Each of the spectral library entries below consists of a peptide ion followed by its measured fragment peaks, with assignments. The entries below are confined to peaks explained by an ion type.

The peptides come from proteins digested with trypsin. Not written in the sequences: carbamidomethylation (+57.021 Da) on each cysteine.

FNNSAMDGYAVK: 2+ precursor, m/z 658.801
104.053 5 imm. M
120.081 100 imm. F
129.102 31 y1-18
130.086 17 y1-17
136.076 11 imm. Y
147.113 31 y1
202.082 6 internal-NS
229.093 5 internal-NN
234.123 7 a2
244.108 11 b2-18
245.092 19 b2-17
246.181 9 y2
262.118 39 b2
292.129 7 internal-GYA
317.218 13 y3
359.134 8 b3-17
376.161 5 b3
407.154 10 internal-DGYA
480.279 5 y4
537.302 27 y5
652.328 24 y6
783.369 36 y7
854.405 28 y8
941.438 23 y9
1038.456 6 y10-17
1055.474 25 y10
1169.525 5 y11
P(correct): 0.99

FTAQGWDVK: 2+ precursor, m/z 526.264
101.071 8 imm. Q
120.081 100 imm. F
129.102 52 y1-18
130.086 29 y1-17
147.113 34 y1
159.091 12 imm. W
200.103 14 internal-AQ
221.128 63 a2
231.112 33 b2-18
246.181 31 y2
249.123 24 b2
302.149 7 b3-18
359.136 11 internal-GWD
361.208 9 y3
604.309 31 y5
715.341 10 y6-17
803.401 54 y7
P(correct): 0.99

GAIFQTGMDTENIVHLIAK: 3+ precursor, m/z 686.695
101.071 10 a2
102.055 6 imm. E
104.053 6 imm. M
110.071 10 imm. H
120.081 100 imm. F
129.102 20 y1-18
130.086 13 y1-17
147.113 21 y1
157.133 13 internal-AI-28
185.128 10 internal-AI
199.180 13 internal-LI-28
200.139 8 y2-18
201.123 8 y2-17
218.150 25 y2
227.175 6 internal-LI
230.113 8 internal-QT
233.164 14 internal-IF-28
242.149 36 b3
261.159 7 internal-IF
276.134 25 internal-FQ
331.233 14 y3
389.216 6 b4
444.316 13 y4
581.376 26 y5
626.846 7 y11^2
680.443 21 y6
720.877 8 y13^2
721.381 9 y13^2 M+1
771.403 24 y14^2
793.530 7 y7
826.432 7 y15-18^2
826.925 16 y15-17^2
907.570 12 y8
908.964 6 y16^2
1036.618 7 y9
1137.656 9 y10
1252.692 10 y11
1541.791 9 y14
P(correct): 0.99

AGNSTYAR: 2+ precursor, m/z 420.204
101.071 10 a2
129.066 36 b2
136.076 17 imm. Y
175.119 61 y1
229.130 15 y2-17
246.156 19 y2
409.219 71 y3
510.267 54 y4
597.298 100 y5
711.342 45 y6
751.336 47 y7-17
768.366 62 y7
P(correct): 0.99

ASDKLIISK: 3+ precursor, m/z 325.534
129.102 100 y1-18
130.086 31 y1-17
131.081 12 a2
147.113 45 y1
159.076 9 b2
216.134 19 y2-18
234.144 78 y2
329.217 6 y3-18
331.160 6 internal-SDK
342.736 6 y6-17^2
347.228 32 y3
351.249 7 y6^2
357.212 7 internal-DKL
402.197 6 b4
408.762 6 y7^2
444.244 22 internal-SDKL
452.279 11 y8^2
460.312 19 y4
497.270 9 b5-18
515.282 22 b5
573.396 23 y5
628.363 5 b6
701.491 9 y6
P(correct): 0.99

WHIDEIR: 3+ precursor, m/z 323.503
102.055 9 imm. E
110.071 75 imm. H
158.092 17 y1-17
159.091 29 imm. W
175.119 90 y1
271.176 9 y2-17
288.202 100 y2
366.176 14 internal-HID
382.705 8 y6-18^2
391.710 22 y6^2
399.234 41 y3-18
417.245 36 y3
437.227 7 b3
495.219 8 internal-HIDE
514.262 14 y4-18
532.271 61 y4
552.255 6 b4
645.355 32 y5
P(correct): 0.99